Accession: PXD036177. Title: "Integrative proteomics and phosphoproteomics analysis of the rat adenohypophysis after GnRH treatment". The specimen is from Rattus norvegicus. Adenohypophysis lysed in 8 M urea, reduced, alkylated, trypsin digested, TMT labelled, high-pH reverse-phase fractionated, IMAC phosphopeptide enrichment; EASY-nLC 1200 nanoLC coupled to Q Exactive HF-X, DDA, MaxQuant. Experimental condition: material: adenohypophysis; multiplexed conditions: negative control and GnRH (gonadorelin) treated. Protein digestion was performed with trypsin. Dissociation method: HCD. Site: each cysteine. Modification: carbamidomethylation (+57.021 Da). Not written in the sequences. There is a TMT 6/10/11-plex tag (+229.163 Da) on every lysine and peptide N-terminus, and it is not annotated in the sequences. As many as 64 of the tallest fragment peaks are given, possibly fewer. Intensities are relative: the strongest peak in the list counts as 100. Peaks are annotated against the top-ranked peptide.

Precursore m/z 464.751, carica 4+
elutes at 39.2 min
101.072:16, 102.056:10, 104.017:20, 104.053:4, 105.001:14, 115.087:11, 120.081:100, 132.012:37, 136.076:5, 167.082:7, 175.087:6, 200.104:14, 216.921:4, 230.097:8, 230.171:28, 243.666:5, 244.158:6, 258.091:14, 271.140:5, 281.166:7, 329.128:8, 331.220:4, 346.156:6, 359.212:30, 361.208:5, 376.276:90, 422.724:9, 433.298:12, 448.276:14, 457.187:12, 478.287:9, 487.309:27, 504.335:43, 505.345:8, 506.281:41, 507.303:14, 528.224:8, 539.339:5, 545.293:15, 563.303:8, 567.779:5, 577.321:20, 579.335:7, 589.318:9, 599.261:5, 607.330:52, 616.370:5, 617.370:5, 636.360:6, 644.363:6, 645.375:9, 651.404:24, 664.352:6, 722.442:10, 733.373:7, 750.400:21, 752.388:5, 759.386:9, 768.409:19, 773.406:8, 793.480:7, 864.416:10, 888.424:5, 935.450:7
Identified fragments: {"376.28": "y1 +K", "504.34": "y2 +Q", "651.40": "y3 +F", "722.44": "y4 +A", "793.48": "y5 +A", "359.21": "b1 +E", "506.28": "b2 +F", "607.33": "b3 +T", "864.42": "b5 +PC", "935.45": "b6 +A", "487.31": "y2-17", "244.16": "y2-17^2", "589.32": "b3-18", "331.22": "a1", "478.29": "a2", "579.34": "a3", "200.10": "int. AQ", "230.10": "int. PC-28", "258.09": "int. PC", "271.14": "int. AQA", "329.13": "int. PCA", "457.19": "int. PCAQ", "528.22": "int. PCAQA", "599.26": "int. PCAQAA", "101.07": "imm. Q", "102.06": "imm. E", "120.08": "imm. F", "230.17": "cleaved tag"}
Top candidate: EFTPCAQAAFQK (confidence 99%)
Molecular formula: C78[13C]8H132N18[15N]2O23S
Monoisotopic mass: 1854.9704 Da
Matched intensity: 63%
Backbone bonds with an ion: 10 of 11
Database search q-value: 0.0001
Order taken from the database: P4-C5